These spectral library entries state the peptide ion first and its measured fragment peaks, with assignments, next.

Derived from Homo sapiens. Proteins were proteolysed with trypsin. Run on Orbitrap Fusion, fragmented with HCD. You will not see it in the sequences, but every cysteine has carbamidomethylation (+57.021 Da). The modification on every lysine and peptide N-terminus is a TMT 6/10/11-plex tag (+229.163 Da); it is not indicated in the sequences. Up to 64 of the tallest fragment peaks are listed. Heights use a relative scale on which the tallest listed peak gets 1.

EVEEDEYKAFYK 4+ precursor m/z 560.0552
(102.0550;0.191) "imm E"
(120.0808;0.343) "imm F"
(136.0757;0.467) "imm Y"
(173.4585;0.089)
(191.1179;0.062)
(227.0661;0.041) "internal-ED-H2O"
(230.1701;0.513) "tag ion"
(241.0820;0.043)
(245.0768;0.118) "internal-ED"
(313.2433;0.053)
(330.2701;0.108)
(359.2123;0.115) "b1"
(376.2755;0.528) "y1"
(386.2597;0.130)
(402.2548;0.154)
(414.2910;0.048)
(429.3022;0.056) "internal-KA"
(458.2806;0.284) "b2"
(475.3441;0.038)
(494.3160;0.048)
(507.3160;0.071)
(521.3285;0.176) "y2-H2O"
(529.8342;0.048)
(538.3364;0.041)
(539.3392;1.000) "y2"
(543.3344;0.107)
(553.6896;0.044)
(554.0242;0.056)
(557.8550;0.367) "y5²⁺"
(587.3240;0.399) "b3"
(592.3655;0.064) "internal-YKA"
(636.3597;0.085)
(639.3871;0.279) "y6²⁺"
(650.3720;0.065) "internal-EYK"
(671.3939;0.063)
(686.4080;0.307) "y3"
(703.9081;0.106) "y7²⁺"
(704.3368;0.055)
(716.3672;0.233) "b4"
(726.8859;0.098)
(731.8777;0.068) "b8-H2O²⁺"
(740.3805;0.059)
(740.8831;0.506) "b8²⁺"
(757.4457;0.276) "y4"
(761.4095;0.084)
(761.4797;0.045)
(761.9872;0.114)
(762.4767;0.065)
(765.4023;0.179) "internal-DEYK"
(767.3965;0.044) "b9-H2O²⁺"
(769.3352;0.043)
(776.4016;0.444) "b9²⁺"
(777.4160;0.108)
(778.3637;0.048)
(795.3724;0.070)
(799.4516;0.124)
(813.3815;0.041) "b5-H2O"
(831.3943;0.431) "b5"
(836.4384;0.042)
(849.9356;0.070) "b10²⁺"
(864.4708;0.037)
(877.5737;0.044)
(942.4240;0.055) "b6-H2O"
(960.4365;0.396) "b6"
Probability correct: 99%

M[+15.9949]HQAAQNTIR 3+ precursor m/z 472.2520
(101.0710;0.346) "imm Q"
(110.0713;0.184) "imm H"
(149.5387;0.081)
(149.5446;0.131)
(149.5524;0.141)
(149.5584;0.080)
(158.0925;0.055) "y1-NH3"
(173.4606;0.121)
(175.1189;0.364) "y1"
(198.6316;0.079)
(200.1031;0.104) "internal-QA"
(211.6394;0.327)
(225.6366;0.133)
(230.1700;0.105) "tag ion"
(234.1501;0.270)
(243.6384;0.327) "y4-NH3²⁺"
(248.1807;0.098)
(257.6356;0.103) "b2²⁺"
(266.1490;0.453)
(275.6682;0.100)
(288.2028;0.076) "y2"
(289.6658;0.582)
(302.6738;0.166)
(307.6671;0.161) "y5-NH3²⁺"
(311.1865;0.061)
(313.2070;0.182)
(316.6710;0.080)
(321.6649;0.651) "b3²⁺"
(325.1845;0.342)
(334.6711;0.074)
(343.1856;0.069) "y6-NH3²⁺"
(357.1834;0.303) "b4²⁺"
(358.2280;0.128)
(360.7027;0.093)
(377.2054;0.200) "b1"
(389.2508;0.138) "y3"
(392.7013;0.067) "b5²⁺"
(422.2723;0.122)
(435.2843;0.156)
(439.5694;0.076)
(442.2411;0.188) "y8-H2O²⁺"
(445.2440;0.283)
(449.2828;0.146)
(450.2659;0.583) "b2-CH4SO"
(450.9195;0.088) "prec-CH4SO³⁺"
(456.9744;0.055)
(466.5764;0.069) "prec-NH3³⁺"
(486.2683;0.254) "a2"
(503.2937;0.453) "y4"
(514.2644;0.712) "b2"
(555.2642;0.064)
(578.3232;0.083) "b3-CH4SO"
(613.3416;0.055) "y5-H2O"
(614.3259;0.261) "a3"
(631.3527;0.612) "y5"
(642.3219;0.085) "b3"
(685.3630;0.125) "y6-NH3"
(702.3898;1.000) "y6"
(720.4015;0.064) "b5-CH4SO"
(756.4026;0.106) "y7-NH3"
(773.4273;0.867) "y7"
(784.4036;0.056) "b5"
(884.4582;0.116) "y8-NH3"
(901.4871;0.140) "y8"
Probability correct: 99%

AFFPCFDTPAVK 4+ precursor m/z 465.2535
(101.0706;0.026)
(115.0865;0.077)
(120.0807;0.843) "imm F"
(141.1022;0.052) "internal-PA-CO"
(165.1019;0.031)
(167.0813;0.029)
(169.0974;0.054) "internal-PA"
(173.4548;0.106)
(173.4645;0.040)
(217.0817;0.063) "internal-DT"
(230.0954;0.089) "internal-PC-CO"
(230.1698;0.167) "tag ion"
(258.0905;0.141) "internal-PC"
(263.1020;0.060) "internal-FD"
(273.2119;0.050) "a1"
(276.1334;0.081)
(280.1109;0.069) "internal-CF-CO"
(292.6834;0.038)
(301.1957;0.082)
(301.2071;0.148) "b1"
(308.1059;0.027) "internal-CF"
(322.2200;0.053) "y4²⁺"
(331.2188;0.045)
(355.2155;0.039)
(361.0259;0.044)
(362.0255;0.081)
(364.1495;0.030) "internal-FDT"
(365.2055;0.035)
(376.2752;1.000) "y1"
(405.1600;0.051) "internal-FPC"
(420.2807;0.102) "a2"
(423.1334;0.052) "internal-CFD"
(432.0869;0.061)
(444.3018;0.314)
(448.2754;0.618) "b2"
(475.3438;0.512) "y2"
(487.3076;0.081)
(504.3341;0.099)
(520.1856;0.142) "internal-PCFD"
(536.3598;0.024)
(546.3810;0.172) "y3"
(567.3488;0.126) "a3"
(595.3440;0.693) "b3"
(601.3871;0.186)
(603.2230;0.049)
(608.2892;0.035)
(621.2314;0.051) "internal-PCFDT"
(626.4438;0.033)
(643.4341;0.222) "y4"
(654.4389;0.318)
(744.4828;0.039) "y5"
(761.4182;0.113)
(801.5082;0.077)
(824.4357;0.028) "a5"
(852.4285;0.157) "b5"
(859.5087;0.030) "y6"
(929.5661;0.042)
(930.5542;0.035)
(999.4960;0.024) "b6"
(1000.4992;0.026) "b6+i"
(1006.5735;0.026) "y7"
(1114.5194;0.048) "b7"
(1115.5248;0.049) "b7+i"
(1216.5714;0.029)
Probability correct: 99%